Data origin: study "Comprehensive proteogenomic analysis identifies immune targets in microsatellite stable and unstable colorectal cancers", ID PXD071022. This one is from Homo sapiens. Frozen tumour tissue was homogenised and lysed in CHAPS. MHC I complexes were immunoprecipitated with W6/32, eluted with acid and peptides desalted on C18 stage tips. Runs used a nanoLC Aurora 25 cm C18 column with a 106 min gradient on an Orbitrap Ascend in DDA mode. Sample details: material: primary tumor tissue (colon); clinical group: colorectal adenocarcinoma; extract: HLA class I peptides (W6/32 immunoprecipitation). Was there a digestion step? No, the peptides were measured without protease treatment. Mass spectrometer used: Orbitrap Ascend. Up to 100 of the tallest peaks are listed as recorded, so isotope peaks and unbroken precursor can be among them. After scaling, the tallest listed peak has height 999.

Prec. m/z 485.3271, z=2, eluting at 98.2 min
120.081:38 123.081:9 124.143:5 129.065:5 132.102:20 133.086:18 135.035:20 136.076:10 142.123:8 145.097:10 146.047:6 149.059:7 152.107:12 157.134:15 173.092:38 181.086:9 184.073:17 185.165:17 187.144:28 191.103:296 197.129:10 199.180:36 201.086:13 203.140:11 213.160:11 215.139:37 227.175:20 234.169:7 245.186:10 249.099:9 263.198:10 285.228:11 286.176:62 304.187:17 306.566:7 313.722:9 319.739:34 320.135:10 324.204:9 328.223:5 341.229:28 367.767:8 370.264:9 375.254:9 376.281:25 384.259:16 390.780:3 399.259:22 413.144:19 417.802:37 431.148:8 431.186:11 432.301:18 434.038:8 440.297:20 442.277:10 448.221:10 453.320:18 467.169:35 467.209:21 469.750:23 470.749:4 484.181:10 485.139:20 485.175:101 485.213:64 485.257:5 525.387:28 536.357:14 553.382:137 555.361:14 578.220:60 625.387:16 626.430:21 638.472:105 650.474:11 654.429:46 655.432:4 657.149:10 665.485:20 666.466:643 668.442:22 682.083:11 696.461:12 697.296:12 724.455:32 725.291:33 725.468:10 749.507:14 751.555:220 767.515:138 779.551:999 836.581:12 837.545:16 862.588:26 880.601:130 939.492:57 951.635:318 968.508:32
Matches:
#1 ALRVLLLTA: 99%
Mods: none; Explained intensity: 66%; Cleavages seen: 6 of 8; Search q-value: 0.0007; Protein: Integrin alpha-M (ITGAM, P11215); Organism: Homo sapiens; Residues the ladder does not order: A1-R3
Peak annotations:
- y2, 191.103
- y3, 304.187
- b3, 341.229
- b4, 440.297
- b5, 553.382
- b6, 666.466
- b7, 779.551
- b8, 880.601
- y2-H2O, 173.092
- y3-H2O, 286.176
- y4-H2O, 399.259
- y7-H2O, 767.515
- y7-H2O²⁺, 384.259
- b3-NH3, 324.204
- b5-NH3, 536.357
- b8-H2O, 862.588
- a2, 157.134
- a5, 525.387
- a6, 638.472
- a7, 751.555
- internal-VL-CO, 185.165
- internal-LT-CO, 187.144
- internal-LT-H2O, 197.129
- internal-LL-CO, 199.180
- internal-VL, 213.160
- internal-LT, 215.139
- internal-LL, 227.175
- internal-LLT, 328.223